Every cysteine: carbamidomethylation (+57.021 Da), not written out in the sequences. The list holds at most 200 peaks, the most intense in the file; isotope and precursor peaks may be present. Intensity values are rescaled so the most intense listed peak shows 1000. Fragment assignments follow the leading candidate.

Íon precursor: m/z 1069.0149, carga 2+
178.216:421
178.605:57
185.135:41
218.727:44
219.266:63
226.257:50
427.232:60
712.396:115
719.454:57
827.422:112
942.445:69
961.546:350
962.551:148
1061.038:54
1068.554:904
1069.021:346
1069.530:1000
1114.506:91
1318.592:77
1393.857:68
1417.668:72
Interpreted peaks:
m/z 712.396: b6
m/z 827.422: b7
m/z 942.445: b8
m/z 1069.021: precursor^2
m/z 1114.506: b10
m/z 1318.592: b12
m/z 1417.668: b13
Peptide call: IVDRIDN[+0.9840]DGDGFVTTEELK
Certainty: 90%
Chemical formula: C91H145N23O36
Precursor error: -3.3 ppm
Explained intensity: 21%
Bond coverage: 6 of 18
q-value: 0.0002
Protein: Reticulocalbin-1 (RCN1, Q15293)
Location: 87-105
Protein's organism: Homo sapiens
Observed mass: 2136.015 Da
Residues whose order the peaks leave open: I1-D6, G9-D10, G11-F12, T14-K19

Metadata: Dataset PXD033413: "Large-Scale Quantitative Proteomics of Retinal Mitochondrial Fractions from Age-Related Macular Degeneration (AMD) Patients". The sample analysed here came from Homo sapiens. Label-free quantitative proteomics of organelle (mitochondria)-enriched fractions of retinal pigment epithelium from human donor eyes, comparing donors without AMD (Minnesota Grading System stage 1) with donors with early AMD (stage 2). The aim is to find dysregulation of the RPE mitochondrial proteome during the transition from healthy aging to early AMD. Proteolysis was carried out with trypsin. Instrument of acquisition: Orbitrap Fusion Lumos.